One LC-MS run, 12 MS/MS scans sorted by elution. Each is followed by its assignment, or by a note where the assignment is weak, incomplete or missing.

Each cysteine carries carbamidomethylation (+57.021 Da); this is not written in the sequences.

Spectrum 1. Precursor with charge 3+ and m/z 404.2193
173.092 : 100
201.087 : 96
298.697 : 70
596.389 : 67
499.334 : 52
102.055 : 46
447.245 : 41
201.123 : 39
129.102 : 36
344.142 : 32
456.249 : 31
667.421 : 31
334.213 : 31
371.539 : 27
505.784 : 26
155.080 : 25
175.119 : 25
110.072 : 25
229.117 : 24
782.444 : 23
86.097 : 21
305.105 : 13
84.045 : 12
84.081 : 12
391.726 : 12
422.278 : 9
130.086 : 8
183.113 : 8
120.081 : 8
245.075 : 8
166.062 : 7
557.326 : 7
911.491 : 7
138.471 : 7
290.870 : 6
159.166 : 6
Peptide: AEVEDAPPVKR, 99%
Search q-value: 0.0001
From protein: BZIP domain-containing protein (PSYICH_LOCUS3267, A0A9P0GA33)
Species: Psylliodes chrysocephalus
Identified fragments:
175.119  y1
499.334  y4
596.389  y5
298.697  y5^2+
667.421  y6
334.213  y6^2+
782.444  y7
391.726  y7^2+
911.491  y8
456.249  y8^2+
505.784  y9^2+
201.087  b2
447.245  y8-H2O^2+
173.092  a2
201.123  internal EV-CO
229.117  internal EV
245.075  internal ED
344.142  internal VED
422.278  internal PPVK
84.045  immonium E-H2O
84.081  immonium K-NH3
102.055  immonium E

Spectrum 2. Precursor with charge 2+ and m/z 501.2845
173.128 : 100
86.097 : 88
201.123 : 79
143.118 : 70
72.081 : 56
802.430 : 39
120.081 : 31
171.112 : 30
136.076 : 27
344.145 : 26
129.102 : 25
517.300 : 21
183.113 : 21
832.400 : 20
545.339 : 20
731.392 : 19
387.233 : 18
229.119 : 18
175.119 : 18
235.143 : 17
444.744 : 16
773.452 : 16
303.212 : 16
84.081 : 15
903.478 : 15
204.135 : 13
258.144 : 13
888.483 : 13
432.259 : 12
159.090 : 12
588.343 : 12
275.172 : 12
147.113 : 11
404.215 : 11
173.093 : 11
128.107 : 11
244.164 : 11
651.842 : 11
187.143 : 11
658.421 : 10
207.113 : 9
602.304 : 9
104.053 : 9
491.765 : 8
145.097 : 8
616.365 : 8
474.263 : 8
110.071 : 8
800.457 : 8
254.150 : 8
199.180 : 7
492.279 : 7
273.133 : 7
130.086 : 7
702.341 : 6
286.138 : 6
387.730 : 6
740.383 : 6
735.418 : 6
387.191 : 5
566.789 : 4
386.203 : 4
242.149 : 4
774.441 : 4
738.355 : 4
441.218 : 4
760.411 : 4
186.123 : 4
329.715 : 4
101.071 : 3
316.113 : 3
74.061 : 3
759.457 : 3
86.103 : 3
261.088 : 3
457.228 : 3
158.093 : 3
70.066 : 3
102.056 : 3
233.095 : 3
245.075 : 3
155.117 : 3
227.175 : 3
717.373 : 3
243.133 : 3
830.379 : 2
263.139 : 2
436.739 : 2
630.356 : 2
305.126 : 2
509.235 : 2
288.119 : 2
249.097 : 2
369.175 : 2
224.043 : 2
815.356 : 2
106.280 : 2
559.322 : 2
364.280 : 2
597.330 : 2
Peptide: LDDLLEKR, 80%; else IDDLIEKR, 15%
The I/L forms fit the peaks equally well.
Identified fragments (first sequence):
175.119  y1
303.212  y2
432.259  y3
545.339  y4
658.421  y5
329.715  y5^2+
773.452  y6
387.233  y6^2+
888.483  y7
444.744  y7^2+
229.119  b2
344.145  b3
457.228  b4
158.093  y1-NH3
201.123  a2
492.279  parent-H2O^2+
84.081  immonium K-NH3
86.097  immonium L/I
102.056  immonium E
Likely also present: VTADVIEAGK (2+, m/z 501.78): y1 147.113, y2 204.135, y3 275.172, b4 387.191, y4 404.215, y5 517.300, y6 616.365, y7 731.392, y8 802.430, y9 903.478

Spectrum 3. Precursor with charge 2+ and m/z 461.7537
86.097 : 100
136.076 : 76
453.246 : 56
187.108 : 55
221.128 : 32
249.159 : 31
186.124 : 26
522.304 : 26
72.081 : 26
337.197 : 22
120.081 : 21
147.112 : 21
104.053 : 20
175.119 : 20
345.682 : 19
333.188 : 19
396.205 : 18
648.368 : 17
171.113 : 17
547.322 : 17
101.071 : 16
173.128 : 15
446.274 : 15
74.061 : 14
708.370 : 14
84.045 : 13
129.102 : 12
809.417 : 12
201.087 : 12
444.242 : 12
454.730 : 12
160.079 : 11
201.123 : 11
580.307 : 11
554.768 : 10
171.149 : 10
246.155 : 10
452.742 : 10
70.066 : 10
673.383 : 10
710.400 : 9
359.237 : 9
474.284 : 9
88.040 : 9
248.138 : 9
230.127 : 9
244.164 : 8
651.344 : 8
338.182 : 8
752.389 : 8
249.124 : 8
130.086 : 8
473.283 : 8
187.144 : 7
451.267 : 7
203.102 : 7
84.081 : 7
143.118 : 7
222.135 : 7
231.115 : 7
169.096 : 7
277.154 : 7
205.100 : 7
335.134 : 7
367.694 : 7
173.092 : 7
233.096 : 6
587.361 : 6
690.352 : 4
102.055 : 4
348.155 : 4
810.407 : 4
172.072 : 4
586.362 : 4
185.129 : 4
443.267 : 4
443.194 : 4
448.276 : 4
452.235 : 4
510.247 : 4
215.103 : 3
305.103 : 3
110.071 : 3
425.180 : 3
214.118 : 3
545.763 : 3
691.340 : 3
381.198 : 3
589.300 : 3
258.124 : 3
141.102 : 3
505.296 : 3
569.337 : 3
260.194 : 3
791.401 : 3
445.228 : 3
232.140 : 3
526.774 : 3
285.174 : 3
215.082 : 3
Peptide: LGTEYIAR, 99%
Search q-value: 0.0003
From protein: Sodefrin-like factor (PSYICH_LOCUS7237, A0A9P0GAZ1)
Species: Psylliodes chrysocephalus
Identified fragments:
175.119  y1
246.155  y2
359.237  y3
522.304  y4
651.344  y5
752.389  y6
809.417  y7
171.113  b2
367.694  y6-H2O^2+
791.401  y7-H2O
396.205  y7-H2O^2+
143.118  a2
244.164  a3
452.742  parent-H2O^2+
453.246  parent-NH3^2+
74.061  immonium T
84.045  immonium E-H2O
86.097  immonium L/I
102.055  immonium E
136.076  immonium Y

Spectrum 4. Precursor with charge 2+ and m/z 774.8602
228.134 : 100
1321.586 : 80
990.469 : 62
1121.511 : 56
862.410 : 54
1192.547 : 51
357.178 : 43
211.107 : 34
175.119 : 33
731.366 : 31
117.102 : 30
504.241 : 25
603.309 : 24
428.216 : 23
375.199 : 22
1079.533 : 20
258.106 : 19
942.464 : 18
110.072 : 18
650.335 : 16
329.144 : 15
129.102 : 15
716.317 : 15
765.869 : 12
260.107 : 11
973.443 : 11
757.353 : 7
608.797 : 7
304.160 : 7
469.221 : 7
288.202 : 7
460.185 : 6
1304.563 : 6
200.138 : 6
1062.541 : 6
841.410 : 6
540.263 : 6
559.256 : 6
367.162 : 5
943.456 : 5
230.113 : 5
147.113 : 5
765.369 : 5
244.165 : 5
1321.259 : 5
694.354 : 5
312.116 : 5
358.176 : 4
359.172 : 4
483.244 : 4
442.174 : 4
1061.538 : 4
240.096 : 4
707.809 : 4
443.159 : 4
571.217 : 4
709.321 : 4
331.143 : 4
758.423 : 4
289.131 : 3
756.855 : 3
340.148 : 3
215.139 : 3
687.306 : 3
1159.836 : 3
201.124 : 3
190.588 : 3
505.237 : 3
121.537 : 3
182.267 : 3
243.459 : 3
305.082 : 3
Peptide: VQEAMQMQVEAER, 99%
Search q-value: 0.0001
From protein: Band 7 domain-containing protein (PSYICH_LOCUS11807, A0A9P0D6X3)
Species: Psylliodes chrysocephalus
Identified fragments:
175.119  y1
304.160  y2
375.199  y3
504.241  y4
603.309  y5
731.366  y6
862.410  y7
990.469  y8
1121.511  y9
1192.547  y10
1321.586  y11
228.134  b2
357.178  b3
428.216  b4
559.256  b5
687.306  b6
358.176  y3-NH3
973.443  y8-NH3
1304.563  y11-NH3
716.317  y12-H2O^2+
211.107  b2-NH3
340.148  b3-NH3
200.138  a2
230.113  internal QE-CO
240.096  internal QE-H2O
258.106  internal QE
260.107  internal MQ
329.144  internal QEA
331.143  internal AMQ
460.185  internal QEAM

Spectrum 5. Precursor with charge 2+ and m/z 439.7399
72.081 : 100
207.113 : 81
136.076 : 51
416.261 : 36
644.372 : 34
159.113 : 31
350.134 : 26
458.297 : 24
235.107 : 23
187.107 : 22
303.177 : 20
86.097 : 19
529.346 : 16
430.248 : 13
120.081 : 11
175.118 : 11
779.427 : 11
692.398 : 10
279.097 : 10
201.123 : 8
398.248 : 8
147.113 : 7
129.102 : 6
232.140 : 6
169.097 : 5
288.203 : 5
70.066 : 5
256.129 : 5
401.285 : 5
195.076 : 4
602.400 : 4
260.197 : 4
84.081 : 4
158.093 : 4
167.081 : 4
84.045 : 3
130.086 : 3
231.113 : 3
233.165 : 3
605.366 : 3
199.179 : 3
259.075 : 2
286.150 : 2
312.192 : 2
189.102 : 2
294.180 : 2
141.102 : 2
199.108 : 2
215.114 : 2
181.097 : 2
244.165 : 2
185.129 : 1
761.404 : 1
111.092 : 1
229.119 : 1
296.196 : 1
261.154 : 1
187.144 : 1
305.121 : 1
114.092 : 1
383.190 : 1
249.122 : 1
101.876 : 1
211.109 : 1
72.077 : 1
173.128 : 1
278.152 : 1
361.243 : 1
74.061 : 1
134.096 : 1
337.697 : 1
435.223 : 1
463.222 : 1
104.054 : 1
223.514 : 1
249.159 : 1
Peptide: AYDIIAGR, 99%
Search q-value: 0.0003
From protein: Glycerol-3-phosphate dehydrogenase (PSYICH_LOCUS5953, A0A9P0CNW8)
Species: Psylliodes chrysocephalus
Identified fragments:
175.118  y1
232.140  y2
303.177  y3
416.261  y4
529.346  y5
644.372  y6
235.107  b2
350.134  b3
463.222  b4
158.093  y1-NH3
215.114  y2-NH3
286.150  y3-NH3
398.248  y4-H2O
207.113  a2
435.223  a4
185.129  internal IA
201.123  internal DI-CO
229.119  internal DI
279.097  internal YD
86.097  immonium L/I
136.076  immonium Y

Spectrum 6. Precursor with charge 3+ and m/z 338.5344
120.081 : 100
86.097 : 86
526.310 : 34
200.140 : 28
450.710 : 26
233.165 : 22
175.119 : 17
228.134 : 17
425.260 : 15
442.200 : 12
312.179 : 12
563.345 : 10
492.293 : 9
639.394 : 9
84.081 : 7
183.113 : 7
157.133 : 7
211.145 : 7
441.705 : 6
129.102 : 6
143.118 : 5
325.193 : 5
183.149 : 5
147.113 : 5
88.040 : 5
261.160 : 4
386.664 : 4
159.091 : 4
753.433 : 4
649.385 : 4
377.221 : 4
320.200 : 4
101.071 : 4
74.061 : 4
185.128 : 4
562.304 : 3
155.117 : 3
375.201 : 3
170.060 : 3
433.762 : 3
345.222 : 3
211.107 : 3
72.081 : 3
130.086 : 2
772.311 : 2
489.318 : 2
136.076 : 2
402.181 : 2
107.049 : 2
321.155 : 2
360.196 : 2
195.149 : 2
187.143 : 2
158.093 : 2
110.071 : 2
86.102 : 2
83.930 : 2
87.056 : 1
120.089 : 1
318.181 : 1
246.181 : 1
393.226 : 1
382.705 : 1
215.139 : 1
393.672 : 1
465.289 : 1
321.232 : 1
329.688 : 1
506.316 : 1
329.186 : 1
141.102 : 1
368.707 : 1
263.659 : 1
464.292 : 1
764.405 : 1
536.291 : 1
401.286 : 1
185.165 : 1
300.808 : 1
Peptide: FLNITLHR, 99%
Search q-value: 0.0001
From protein: CTP synthase (PSYICH_LOCUS13932, A0A9P0D6P0)
Species: Psylliodes chrysocephalus
Identified fragments:
175.119  y1
312.179  y2
425.260  y3
526.310  y4
263.659  y4^2+
639.394  y5
320.200  y5^2+
753.433  y6
377.221  y6^2+
433.762  y7^2+
261.160  b2
375.201  b3
158.093  y1-NH3
368.707  y6-NH3^2+
233.165  a2
187.143  internal IT-CO
200.140  internal LN-CO
215.139  internal IT
228.134  internal LN
74.061  immonium T
86.097  immonium L/I
87.056  immonium N
110.071  immonium H
120.081  immonium F

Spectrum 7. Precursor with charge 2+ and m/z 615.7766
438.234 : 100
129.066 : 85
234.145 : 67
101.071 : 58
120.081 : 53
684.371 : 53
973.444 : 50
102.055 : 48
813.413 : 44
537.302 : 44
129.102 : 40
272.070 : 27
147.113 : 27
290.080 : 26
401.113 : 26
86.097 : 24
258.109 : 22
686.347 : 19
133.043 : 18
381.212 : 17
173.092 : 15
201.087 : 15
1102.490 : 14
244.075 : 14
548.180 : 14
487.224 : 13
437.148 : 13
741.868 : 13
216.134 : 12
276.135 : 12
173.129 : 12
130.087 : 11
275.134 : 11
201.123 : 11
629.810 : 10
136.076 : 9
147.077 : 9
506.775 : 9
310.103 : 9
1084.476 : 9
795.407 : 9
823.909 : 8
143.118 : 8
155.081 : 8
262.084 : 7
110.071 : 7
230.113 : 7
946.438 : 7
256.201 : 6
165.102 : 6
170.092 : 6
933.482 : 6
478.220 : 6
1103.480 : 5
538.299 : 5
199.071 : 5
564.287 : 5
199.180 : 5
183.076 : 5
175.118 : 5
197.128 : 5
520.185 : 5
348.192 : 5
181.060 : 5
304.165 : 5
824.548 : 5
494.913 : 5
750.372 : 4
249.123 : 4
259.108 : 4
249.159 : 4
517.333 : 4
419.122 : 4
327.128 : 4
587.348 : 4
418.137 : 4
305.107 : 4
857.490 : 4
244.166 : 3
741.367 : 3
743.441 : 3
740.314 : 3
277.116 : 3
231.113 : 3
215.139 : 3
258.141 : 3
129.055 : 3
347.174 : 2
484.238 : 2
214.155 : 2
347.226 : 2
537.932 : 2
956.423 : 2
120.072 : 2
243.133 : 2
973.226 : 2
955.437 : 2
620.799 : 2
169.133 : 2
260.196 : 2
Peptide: GAECEFVGFSK, 99%
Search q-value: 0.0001
From protein: Elongation factor Tu (PSYICH_LOCUS1584, A0A9P0G7E2)
Species: Psylliodes chrysocephalus
Identified fragments:
147.113  y1
234.145  y2
381.212  y3
438.234  y4
537.302  y5
684.371  y6
813.413  y7
973.444  y8
487.224  y8^2+
1102.490  y9
129.066  b2
258.109  b3
418.137  b4
129.102  y1-H2O
130.087  y1-NH3
216.134  y2-H2O
795.407  y7-H2O
955.437  y8-H2O
956.423  y8-NH3
478.220  y8-H2O^2+
1084.476  y9-H2O
101.071  a2
230.113  a3
173.092  internal AE-CO
183.076  internal AE-H2O
201.087  internal AE
249.123  internal EF-CO
259.108  internal EF-H2O
262.084  internal EC-CO
272.070  internal EC-H2O
277.116  internal EF
290.080  internal EC
304.165  internal FVG
401.113  internal ECE-H2O
419.122  internal ECE
437.148  internal CEF
102.055  immonium E
120.081  immonium F
133.043  immonium C(cam)
231.113  a3 isotope

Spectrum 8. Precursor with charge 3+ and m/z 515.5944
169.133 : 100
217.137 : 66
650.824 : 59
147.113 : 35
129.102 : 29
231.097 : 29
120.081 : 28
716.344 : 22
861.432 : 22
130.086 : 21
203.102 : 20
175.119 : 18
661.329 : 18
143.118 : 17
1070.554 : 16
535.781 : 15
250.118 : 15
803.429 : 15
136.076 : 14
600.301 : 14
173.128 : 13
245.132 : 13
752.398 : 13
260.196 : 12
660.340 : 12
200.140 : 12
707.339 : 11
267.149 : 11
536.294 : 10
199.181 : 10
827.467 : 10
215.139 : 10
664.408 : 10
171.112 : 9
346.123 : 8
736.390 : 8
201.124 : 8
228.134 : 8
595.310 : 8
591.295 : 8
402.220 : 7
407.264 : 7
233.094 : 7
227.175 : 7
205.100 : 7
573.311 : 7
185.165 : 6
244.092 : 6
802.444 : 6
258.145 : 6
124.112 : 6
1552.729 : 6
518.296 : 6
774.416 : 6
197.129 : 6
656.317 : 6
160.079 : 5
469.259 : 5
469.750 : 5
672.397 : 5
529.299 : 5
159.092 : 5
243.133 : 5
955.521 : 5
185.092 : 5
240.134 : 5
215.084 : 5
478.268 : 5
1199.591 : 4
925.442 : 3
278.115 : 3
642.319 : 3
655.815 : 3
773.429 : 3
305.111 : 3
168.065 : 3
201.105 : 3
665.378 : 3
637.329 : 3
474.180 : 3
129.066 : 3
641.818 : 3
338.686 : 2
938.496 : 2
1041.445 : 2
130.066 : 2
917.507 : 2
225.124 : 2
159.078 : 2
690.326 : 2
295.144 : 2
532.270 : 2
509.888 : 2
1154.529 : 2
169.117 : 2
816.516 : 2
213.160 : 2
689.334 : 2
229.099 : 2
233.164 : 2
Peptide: LMTEDQYKEFLK, 99%
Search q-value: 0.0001
From protein: Glycine cleavage system H protein (PSYICH_LOCUS9288, A0A9P0GCI5)
Species: Psylliodes chrysocephalus
Identified fragments:
147.113  y1
260.196  y2
407.264  y3
664.408  y5
827.467  y6
955.521  y7
478.268  y7^2+
1070.554  y8
535.781  y8^2+
1199.591  y9
600.301  y9^2+
650.824  y10^2+
716.344  y11^2+
245.132  b2
129.102  y1-H2O
130.086  y1-NH3
518.296  y4-H2O
938.496  y7-NH3
469.259  y7-H2O^2+
469.750  y7-NH3^2+
591.295  y9-H2O^2+
641.818  y10-H2O^2+
642.319  y10-NH3^2+
707.339  y11-H2O^2+
217.137  a2
346.123  internal TED
474.180  internal TEDQ
120.081  immonium F
136.076  immonium Y

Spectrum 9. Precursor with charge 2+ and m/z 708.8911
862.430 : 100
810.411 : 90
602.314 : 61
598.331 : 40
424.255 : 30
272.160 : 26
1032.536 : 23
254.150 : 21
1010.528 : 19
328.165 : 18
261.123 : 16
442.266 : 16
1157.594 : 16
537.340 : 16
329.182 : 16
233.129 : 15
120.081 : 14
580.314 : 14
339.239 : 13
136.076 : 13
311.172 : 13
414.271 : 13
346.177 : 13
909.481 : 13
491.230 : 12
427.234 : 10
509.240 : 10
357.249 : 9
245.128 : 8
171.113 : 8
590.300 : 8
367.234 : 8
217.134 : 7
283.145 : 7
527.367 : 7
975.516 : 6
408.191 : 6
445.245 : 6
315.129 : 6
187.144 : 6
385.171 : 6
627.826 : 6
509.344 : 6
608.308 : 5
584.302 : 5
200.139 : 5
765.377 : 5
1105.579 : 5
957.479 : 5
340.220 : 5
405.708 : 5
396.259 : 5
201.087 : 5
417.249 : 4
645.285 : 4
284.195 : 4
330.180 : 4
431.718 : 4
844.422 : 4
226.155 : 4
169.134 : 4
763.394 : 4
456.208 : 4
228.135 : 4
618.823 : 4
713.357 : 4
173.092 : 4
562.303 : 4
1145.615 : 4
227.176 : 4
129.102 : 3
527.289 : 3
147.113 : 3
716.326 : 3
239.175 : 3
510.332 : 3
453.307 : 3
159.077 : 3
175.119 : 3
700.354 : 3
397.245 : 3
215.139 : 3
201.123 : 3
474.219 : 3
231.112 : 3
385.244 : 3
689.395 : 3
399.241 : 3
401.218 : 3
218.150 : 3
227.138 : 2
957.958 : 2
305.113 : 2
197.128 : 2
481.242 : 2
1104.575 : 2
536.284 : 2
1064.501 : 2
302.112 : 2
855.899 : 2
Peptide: IGTIGIPYPGTEAK, 99%
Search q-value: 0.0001
From protein: Luciferin 4-monooxygenase (PSYICH_LOCUS7509, A0A9P0CUF8)
Species: Psylliodes chrysocephalus
Identified fragments:
147.113  y1
218.150  y2
602.314  y6
765.377  y7
862.430  y8
431.718  y8^2+
975.516  y9
1032.536  y10
1145.615  y11
171.113  b2
272.160  b3
385.244  b4
442.266  b5
129.102  y1-H2O
200.139  y2-H2O
201.123  y2-NH3
329.182  y3-H2O
584.302  y6-H2O
844.422  y8-H2O
254.150  b3-H2O
367.234  b4-H2O
424.255  b5-H2O
537.340  b6-H2O
357.249  a4
414.271  a5
284.195  internal IGI
385.171  internal PGTE
456.208  internal PGTEA
645.285  internal PYPGTE
136.076  immonium Y
Likely also present: YPFTVPDAPSAPR (2+, m/z 709.36): y1 175.119, b2 261.123, b3 408.191, b4 509.240, y6 598.331, b5 608.308, y7 713.357, y8 810.411, y9 909.481, y10 1010.528, y11 1157.594

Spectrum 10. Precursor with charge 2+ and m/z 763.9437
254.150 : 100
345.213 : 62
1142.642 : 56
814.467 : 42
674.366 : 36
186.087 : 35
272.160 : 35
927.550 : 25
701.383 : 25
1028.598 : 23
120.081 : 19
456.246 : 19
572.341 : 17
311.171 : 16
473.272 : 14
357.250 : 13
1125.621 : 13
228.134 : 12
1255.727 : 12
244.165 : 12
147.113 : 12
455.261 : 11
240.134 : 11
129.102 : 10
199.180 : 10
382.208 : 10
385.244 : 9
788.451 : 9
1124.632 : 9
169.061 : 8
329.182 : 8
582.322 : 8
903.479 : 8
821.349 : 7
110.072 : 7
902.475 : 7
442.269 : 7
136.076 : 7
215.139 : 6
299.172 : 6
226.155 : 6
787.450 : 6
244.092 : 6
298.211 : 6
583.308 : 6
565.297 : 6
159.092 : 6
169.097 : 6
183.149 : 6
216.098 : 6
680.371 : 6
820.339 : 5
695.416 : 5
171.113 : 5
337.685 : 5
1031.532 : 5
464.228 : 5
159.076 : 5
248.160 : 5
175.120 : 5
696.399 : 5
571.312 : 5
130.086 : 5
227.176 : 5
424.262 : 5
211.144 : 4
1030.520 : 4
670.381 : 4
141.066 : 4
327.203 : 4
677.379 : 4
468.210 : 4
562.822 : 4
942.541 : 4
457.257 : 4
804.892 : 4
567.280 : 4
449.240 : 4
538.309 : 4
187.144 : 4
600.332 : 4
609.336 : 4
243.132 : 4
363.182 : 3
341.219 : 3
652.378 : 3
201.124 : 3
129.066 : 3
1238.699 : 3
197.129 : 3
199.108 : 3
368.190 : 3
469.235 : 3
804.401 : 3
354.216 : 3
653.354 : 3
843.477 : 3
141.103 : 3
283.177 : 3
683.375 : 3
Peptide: GTLINTLLEVQPTK, 99%
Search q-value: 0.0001
From protein: long-chain-fatty-acid--CoA ligase (PSYICH_LOCUS13711, A0A9P0D114)
Species: Psylliodes chrysocephalus
Identified fragments:
147.113  y1
248.160  y2
345.213  y3
473.272  y4
572.341  y5
701.383  y6
814.467  y7
927.550  y8
1028.598  y9
1142.642  y10
1255.727  y11
159.076  b2
272.160  b3
385.244  b4
600.332  b6
129.102  y1-H2O
130.086  y1-NH3
327.203  y3-H2O
455.261  y4-H2O
456.246  y4-NH3
683.375  y6-H2O
1124.632  y10-H2O
1125.621  y10-NH3
562.822  y10-H2O^2+
1238.699  y11-NH3
141.066  b2-H2O
254.150  b3-H2O
582.322  b6-H2O
583.308  b6-NH3
696.399  b7-NH3
244.165  a3
357.250  a4
171.113  internal PT-CO
187.144  internal TL-CO
197.129  internal TL-H2O
199.108  internal PT
199.180  internal LI-CO
215.139  internal TL
216.098  internal NT
227.176  internal LI
228.134  internal IN
243.132  internal LE
311.171  internal INT-H2O
329.182  internal INT
341.219  internal LIN
442.269  internal TLIN

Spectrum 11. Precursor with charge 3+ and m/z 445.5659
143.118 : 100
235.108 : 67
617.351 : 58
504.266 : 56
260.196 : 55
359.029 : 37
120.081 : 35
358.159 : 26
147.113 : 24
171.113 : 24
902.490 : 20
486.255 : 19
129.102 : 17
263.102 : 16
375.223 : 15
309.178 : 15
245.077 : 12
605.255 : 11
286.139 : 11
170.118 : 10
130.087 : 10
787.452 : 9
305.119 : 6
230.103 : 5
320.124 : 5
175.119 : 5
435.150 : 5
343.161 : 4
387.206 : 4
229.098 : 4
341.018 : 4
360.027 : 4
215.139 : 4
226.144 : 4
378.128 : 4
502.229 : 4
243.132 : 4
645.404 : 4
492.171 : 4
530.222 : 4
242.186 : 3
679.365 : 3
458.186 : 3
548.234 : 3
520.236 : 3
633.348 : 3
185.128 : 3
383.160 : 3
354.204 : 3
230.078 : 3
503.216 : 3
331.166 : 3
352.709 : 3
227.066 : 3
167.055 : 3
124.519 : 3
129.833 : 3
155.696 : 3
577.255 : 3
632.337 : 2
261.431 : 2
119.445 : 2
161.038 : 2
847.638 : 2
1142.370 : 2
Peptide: GLDFDGLIEDLK, 99%
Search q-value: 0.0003
From protein: Aspartate aminotransferase (PSYICH_LOCUS5373, A0A9P0CRM2)
Species: Psylliodes chrysocephalus
Identified fragments:
147.113  y1
260.196  y2
375.223  y3
504.266  y4
617.351  y5
309.178  y5^2+
787.452  y7
902.490  y8
171.113  b2
286.139  b3
548.234  b5
605.255  b6
129.102  y1-H2O
130.087  y1-NH3
242.186  y2-H2O
486.255  y4-H2O
530.222  b5-H2O
143.118  a2
520.236  a5
215.139  internal IE-CO
227.066  internal ED-H2O
235.108  internal DF-CO
243.132  internal IE
245.077  internal ED
263.102  internal DF
320.124  internal FDG
358.159  internal IED
378.128  internal DFD
435.150  internal DFDG
120.081  immonium F

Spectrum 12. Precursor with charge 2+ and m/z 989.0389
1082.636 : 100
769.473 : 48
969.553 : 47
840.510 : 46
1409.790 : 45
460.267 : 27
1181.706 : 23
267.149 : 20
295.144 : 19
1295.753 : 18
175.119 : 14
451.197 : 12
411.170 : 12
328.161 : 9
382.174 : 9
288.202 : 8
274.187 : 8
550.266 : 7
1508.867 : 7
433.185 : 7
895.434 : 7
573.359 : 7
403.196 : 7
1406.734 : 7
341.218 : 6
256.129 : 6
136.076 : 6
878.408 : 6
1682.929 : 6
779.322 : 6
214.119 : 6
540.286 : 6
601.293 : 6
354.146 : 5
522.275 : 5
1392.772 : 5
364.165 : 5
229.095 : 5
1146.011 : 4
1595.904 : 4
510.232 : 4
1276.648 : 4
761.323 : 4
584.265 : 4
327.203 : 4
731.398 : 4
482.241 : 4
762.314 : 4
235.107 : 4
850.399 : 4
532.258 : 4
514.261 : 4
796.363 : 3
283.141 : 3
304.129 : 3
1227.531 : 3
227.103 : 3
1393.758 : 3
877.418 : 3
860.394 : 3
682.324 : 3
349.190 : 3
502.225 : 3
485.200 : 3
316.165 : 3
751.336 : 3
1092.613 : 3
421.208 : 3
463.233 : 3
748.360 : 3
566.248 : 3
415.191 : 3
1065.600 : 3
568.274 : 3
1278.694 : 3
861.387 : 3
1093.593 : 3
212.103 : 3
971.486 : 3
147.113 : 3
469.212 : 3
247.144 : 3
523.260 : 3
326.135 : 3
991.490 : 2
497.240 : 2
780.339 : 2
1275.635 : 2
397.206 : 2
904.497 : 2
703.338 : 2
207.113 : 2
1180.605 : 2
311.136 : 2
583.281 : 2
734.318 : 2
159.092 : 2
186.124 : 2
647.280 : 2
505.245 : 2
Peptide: FFSSVNNVLEAPVIWVR, 90%
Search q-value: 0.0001
From protein: NADH dehydrogenase [ubiquinone] 1 beta subcomplex subunit 10 (PSYICH_LOCUS9742, A0A9P0D1Q4)
Species: Psylliodes chrysocephalus
Identified fragments:
175.119  y1
274.187  y2
460.267  y3
573.359  y4
769.473  y6
840.510  y7
969.553  y8
1082.636  y9
1181.706  y10
1295.753  y11
1409.790  y12
1508.867  y13
1595.904  y14
1682.929  y15
295.144  b2
382.174  b3
469.212  b4
568.274  b5
682.324  b6
796.363  b7
895.434  b8
1065.600  y9-NH3
1392.772  y12-NH3
364.165  b3-H2O
451.197  b4-H2O
550.266  b5-H2O
877.418  b8-H2O
878.408  b8-NH3
991.490  b9-NH3
267.149  a2
540.286  a5
186.124  internal VN-CO
207.113  internal FS-CO
214.119  internal VN
229.095  internal NN
235.107  internal FS
327.203  internal NVL
328.161  internal VNN
397.206  internal EAPV
415.191  internal SVNN
421.208  internal FSSV
159.092  immonium W

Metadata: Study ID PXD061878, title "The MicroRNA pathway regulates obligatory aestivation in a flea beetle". The sample under study is from Psylliodes chrysocephalus. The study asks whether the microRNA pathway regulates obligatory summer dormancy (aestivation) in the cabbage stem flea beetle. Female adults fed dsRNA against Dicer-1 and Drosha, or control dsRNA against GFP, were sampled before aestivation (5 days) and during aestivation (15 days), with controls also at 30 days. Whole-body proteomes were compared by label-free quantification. The sample: material: whole body, adult females (pool of 4). The proteins underwent trypsin digestion. Recorded with HCD fragmentation (instrument: Q Exactive).